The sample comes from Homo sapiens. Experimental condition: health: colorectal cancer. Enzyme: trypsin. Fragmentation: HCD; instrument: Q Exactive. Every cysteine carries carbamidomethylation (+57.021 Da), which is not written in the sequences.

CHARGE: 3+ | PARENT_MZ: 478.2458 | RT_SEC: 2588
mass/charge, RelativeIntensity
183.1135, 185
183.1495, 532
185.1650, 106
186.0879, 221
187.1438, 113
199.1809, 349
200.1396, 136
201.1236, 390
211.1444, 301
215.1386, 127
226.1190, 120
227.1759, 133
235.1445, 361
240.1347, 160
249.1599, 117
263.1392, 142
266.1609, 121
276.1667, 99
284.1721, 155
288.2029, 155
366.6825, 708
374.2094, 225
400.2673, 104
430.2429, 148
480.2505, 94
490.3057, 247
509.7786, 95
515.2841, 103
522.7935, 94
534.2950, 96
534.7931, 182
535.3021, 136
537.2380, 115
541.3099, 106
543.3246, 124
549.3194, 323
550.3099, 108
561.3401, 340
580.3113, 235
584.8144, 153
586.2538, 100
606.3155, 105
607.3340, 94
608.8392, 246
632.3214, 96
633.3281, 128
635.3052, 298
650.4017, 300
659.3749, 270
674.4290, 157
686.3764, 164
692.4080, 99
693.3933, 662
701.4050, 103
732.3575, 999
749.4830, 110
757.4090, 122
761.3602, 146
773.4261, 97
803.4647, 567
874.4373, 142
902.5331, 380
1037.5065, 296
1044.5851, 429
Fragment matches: 186.0879 -> b2 | 266.1609 -> y2-H2O | 284.1721 -> y2 | 632.3214 -> y5 | 635.3052 -> b11-NH3^2 | 761.3602 -> y6 | 874.4373 -> y7 | 1037.5065 -> y8
Sequence: GQPIYIQ[+0.9840]FSNHK
Confidence in the match: 80%
Other contenders: GQPIYIQFSN[+0.9840]HK [5%]; something unlisted [15%]
Too few site-determining ions to place the modification firmly.
Protein match: Polypyrimidine tract-binding protein 1 (PTBP1, P26599)
Precursor neutral mass: 1431.716 Da